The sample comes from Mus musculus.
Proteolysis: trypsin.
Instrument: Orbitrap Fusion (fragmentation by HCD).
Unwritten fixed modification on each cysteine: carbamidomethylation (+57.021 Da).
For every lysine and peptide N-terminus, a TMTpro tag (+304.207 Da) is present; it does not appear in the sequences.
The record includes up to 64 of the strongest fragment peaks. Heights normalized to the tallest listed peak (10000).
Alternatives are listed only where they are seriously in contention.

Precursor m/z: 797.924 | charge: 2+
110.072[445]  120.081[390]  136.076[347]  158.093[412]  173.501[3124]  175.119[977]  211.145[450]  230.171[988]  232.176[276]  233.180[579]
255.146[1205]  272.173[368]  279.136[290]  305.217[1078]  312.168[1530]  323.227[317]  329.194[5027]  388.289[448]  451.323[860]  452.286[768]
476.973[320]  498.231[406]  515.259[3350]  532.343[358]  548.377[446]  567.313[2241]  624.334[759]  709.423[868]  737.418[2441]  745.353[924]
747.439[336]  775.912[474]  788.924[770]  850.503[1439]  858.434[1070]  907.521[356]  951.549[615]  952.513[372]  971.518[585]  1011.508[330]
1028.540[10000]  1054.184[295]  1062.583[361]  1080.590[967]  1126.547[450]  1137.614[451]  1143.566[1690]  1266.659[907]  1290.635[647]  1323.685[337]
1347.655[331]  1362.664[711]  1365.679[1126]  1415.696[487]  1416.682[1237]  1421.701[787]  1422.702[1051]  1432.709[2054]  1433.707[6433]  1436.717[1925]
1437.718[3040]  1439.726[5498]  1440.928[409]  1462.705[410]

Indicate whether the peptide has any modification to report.
None to report.

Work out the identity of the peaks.
175.119 y1 +R
272.173 y2 +P
329.194 y3 +G
515.259 y5 +GE
745.353 y7 +TE
858.434 y8 +L
971.518 y9 +I
1028.540 y10 +G
1143.566 y11 +D
452.286 b1 +F
567.313 b2 +D
624.334 b3 +G
737.418 b4 +I
850.503 b5 +L
951.549 b6 +T
1080.590 b7 +E
1137.614 b8 +G
1266.659 b9 +E
1323.685 b10 +G
158.093 y1-NH3
255.146 y2-NH3
312.168 y3-NH3
498.231 y5-NH3
1011.508 y10-NH3
1126.547 y11-NH3
1062.583 b7-H2O
709.423 a4
788.924 prec-H2O^2
120.081 imm(F)
305.217 tag ion

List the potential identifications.
FDGILTEGEGPR (confidence 99%)

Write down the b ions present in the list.
b1, b2, b3, b4, b5, b6, b7, b8, b9 and b10.

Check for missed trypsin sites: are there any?
None present.

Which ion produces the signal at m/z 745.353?
m/z 745.353 represents y7, namely the last 7 residues (TEGEGPR), charge 1+.